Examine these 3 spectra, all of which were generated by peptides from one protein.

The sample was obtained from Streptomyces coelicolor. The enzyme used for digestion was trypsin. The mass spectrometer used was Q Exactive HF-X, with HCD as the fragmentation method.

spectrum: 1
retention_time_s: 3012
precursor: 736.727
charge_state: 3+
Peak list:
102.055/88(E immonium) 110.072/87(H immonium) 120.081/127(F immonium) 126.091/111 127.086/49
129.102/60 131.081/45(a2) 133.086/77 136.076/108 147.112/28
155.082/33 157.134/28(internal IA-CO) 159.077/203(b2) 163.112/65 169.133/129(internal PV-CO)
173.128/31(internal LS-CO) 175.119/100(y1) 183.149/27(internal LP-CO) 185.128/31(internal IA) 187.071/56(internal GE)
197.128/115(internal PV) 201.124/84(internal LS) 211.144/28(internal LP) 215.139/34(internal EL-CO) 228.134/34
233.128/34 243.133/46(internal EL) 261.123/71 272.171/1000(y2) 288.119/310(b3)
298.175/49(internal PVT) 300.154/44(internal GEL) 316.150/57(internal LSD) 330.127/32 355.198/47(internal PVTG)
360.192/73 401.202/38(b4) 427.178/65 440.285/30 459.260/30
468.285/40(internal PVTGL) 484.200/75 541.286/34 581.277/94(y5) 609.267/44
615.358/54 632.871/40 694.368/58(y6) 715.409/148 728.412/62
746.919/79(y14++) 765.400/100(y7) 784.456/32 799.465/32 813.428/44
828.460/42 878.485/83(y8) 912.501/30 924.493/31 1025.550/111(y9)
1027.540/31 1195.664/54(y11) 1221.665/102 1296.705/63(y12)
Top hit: TGELSDLPVTGLFIAIGHDPR
Confidence: 99%

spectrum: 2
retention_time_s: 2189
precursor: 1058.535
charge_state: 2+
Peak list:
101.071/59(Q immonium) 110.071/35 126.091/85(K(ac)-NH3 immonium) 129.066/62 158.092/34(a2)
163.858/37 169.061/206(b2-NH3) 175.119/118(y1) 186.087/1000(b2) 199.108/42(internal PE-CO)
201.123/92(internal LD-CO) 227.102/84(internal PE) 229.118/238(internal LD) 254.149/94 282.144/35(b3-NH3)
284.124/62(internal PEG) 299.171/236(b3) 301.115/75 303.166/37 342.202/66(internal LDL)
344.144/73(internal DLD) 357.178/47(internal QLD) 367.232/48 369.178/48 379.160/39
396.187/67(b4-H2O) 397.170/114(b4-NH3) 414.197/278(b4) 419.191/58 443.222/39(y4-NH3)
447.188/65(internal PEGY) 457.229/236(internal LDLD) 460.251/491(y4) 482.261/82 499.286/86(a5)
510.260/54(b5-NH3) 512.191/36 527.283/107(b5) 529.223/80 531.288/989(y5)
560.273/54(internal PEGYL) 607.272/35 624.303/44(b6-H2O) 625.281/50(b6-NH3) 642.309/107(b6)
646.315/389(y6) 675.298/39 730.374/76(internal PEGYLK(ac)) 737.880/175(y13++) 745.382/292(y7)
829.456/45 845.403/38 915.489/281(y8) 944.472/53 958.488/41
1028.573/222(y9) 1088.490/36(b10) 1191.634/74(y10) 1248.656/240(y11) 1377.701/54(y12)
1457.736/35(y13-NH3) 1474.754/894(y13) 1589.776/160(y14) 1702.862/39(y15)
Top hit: GQLDLDPEGYLK(ac)VDAPSTR
Confidence: 99%

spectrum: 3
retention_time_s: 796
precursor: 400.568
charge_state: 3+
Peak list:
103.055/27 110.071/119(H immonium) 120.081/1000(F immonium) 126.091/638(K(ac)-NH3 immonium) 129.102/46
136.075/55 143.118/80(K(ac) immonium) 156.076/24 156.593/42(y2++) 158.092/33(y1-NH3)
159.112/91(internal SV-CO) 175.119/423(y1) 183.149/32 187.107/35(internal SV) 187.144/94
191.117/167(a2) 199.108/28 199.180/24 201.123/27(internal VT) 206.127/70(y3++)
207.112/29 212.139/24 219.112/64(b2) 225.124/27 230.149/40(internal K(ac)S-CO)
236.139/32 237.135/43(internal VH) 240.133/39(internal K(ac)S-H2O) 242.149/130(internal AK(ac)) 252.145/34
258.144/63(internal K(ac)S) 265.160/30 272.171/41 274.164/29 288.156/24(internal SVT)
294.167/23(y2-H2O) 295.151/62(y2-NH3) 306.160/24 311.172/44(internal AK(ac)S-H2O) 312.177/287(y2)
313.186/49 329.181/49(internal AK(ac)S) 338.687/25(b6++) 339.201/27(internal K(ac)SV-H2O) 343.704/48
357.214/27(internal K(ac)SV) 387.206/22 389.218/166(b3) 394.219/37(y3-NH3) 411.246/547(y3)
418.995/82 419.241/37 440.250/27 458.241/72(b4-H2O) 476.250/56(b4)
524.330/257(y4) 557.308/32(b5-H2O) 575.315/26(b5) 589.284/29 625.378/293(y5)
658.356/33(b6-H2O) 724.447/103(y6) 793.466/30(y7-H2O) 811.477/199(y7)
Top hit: FAK(ac)SVTIVHR
Confidence: 98%

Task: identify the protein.
Thioredoxin reductase (trxB, P52215).

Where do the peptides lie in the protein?
FAKSVTIVHR (168-177), TGELSDLPVTGLFIAIGHDPR (224-244), GQLDLDPEGYLKVDAPSTR (250-268).

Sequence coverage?
Coverage 16% (50/322 residues).